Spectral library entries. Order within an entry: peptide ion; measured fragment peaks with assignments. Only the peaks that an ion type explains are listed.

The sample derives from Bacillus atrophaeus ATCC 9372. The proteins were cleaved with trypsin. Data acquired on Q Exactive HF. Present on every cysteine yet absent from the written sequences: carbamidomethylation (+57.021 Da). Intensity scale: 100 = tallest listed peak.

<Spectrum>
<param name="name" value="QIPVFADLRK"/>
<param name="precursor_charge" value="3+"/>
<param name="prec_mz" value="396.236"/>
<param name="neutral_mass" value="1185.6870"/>
<peak_mz>84.045 84.081 86.097 101.071 120.081 129.102 147.113 169.133 197.128 208.653 214.155 224.139 225.121 242.149 315.856 321.192 344.196 375.218 416.296 420.258 473.278 531.330 602.358 749.427 848.501</peak_mz>
<rel_int>15 10 36 6 70 9 9 97 100 23 48 23 6 7 12 7 6 13 55 26 24 28 36 70 18</rel_int>
<assignment>"Q-NH3 immonium" "K-NH3 immonium" "L/I immonium" "a_1+" "F immonium" "y_1-H2O+" "y_1+" "internal PV-CO" "internal PV" "y_3++" "a_2+" "b_2-H2O+" "b_2-NH3+" "b_2+" "y_8+++" "b_3-H2O+" "internal PVF" "y_6++" "y_3+" "b_4-H2O+" "y_8++" "y_4+" "y_5+" "y_6+" "y_7+"</assignment>
</Spectrum>
Assignment confidence: very high

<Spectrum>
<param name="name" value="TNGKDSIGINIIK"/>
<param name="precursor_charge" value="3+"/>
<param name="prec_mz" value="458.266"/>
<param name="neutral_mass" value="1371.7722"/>
<peak_mz>129.102 130.086 147.112 187.143 216.098 260.196 487.322 603.273 657.432 972.569</peak_mz>
<rel_int>64 100 47 22 18 41 77 23 98 18</rel_int>
<assignment>"y_1-H2O+" "y_1-NH3+" "y_1+" "y_3++" "b_2+" "y_2+" "y_4+" "b_6+" "y_6+" "y_9+"</assignment>
</Spectrum>
Assignment confidence: very high

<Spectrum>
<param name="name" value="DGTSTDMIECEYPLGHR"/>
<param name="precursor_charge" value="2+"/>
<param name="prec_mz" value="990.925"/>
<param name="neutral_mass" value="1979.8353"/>
<peak_mz>175.119 246.106 274.101 312.176 343.121 369.197 444.169 559.195 577.202 579.334 690.236 708.241 742.398 760.334 803.317 821.332 871.431 1031.473 1142.508 1143.485 1160.512 1273.595 1404.634 1519.654</peak_mz>
<rel_int>26 6 8 9 13 25 5 18 13 91 17 15 40 5 10 7 18 58 7 5 100 41 26 25</rel_int>
<assignment>"y_1+" "a_3+" "b_3+" "y_2+" "b_4-H2O+" "y_3+" "b_5-H2O+" "b_6-H2O+" "b_6+" "y_5+" "b_7-H2O+" "b_7+" "y_6+" "y_12++" "b_8-H2O+" "b_8+" "y_7+" "y_8+" "y_9-H2O+" "y_9-NH3+" "y_9+" "y_10+" "y_11+" "y_12+"</assignment>
</Spectrum>
Assignment confidence: very high

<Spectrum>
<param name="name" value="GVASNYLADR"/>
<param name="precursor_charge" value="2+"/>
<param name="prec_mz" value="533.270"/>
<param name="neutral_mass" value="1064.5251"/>
<peak_mz>86.097 87.056 129.102 131.081 136.075 157.097 159.077 175.118 202.082 228.133 273.117 278.112 290.144 315.164 344.156 361.182 365.145 446.218 474.266 637.329 734.350 751.369 821.378 838.403 891.427 909.441</peak_mz>
<rel_int>9 8 100 5 6 57 7 25 4 11 5 2 7 3 2 24 4 2 32 25 3 23 2 37 3 42</rel_int>
<assignment>"L/I immonium" "N immonium" "a_2+" "internal AS-CO" "Y immonium" "b_2+" "internal AS" "y_1+" "internal SN" "b_3+" "y_2-NH3+" "internal NY" "y_2+" "b_4+" "y_3-NH3+" "y_3+" "internal SNY" "y_8-H2O++" "y_4+" "y_5+" "y_6-NH3+" "y_6+" "y_7-NH3+" "y_7+" "b_9+" "y_8+"</assignment>
</Spectrum>
Assignment confidence: very high

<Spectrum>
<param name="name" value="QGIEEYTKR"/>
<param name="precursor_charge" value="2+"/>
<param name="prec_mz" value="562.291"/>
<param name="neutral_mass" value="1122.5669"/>
<peak_mz>84.045 84.081 86.097 102.056 168.075 175.119 282.141 299.174 498.257 553.288 553.782 567.324 696.360 825.407</peak_mz>
<rel_int>14 18 42 13 13 38 13 11 19 100 97 19 31 30</rel_int>
<assignment>"E-H2O immonium" "K-NH3 immonium" "L/I immonium" "E immonium" "b_2-H2O+" "y_1+" "b_3-NH3+" "b_3+" "y_8++" "precursor-H2O++" "precursor-NH3++" "y_4+" "y_5+" "y_6+"</assignment>
</Spectrum>
Assignment confidence: very high

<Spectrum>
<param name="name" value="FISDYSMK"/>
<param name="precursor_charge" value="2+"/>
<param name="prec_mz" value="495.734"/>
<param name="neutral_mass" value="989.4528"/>
<peak_mz>86.097 120.081 129.102 130.087 136.076 147.113 233.164 261.159 278.152 365.185 366.131 528.247 730.305 843.389</peak_mz>
<rel_int>100 63 8 5 6 11 50 5 7 7 4 13 33 4</rel_int>
<assignment>"L/I immonium" "F immonium" "y_1-H2O+" "y_1-NH3+" "Y immonium" "y_1+" "a_2+" "b_2+" "y_2+" "y_3+" "internal SDY" "y_4+" "y_6+" "y_7+"</assignment>
</Spectrum>
Assignment confidence: very high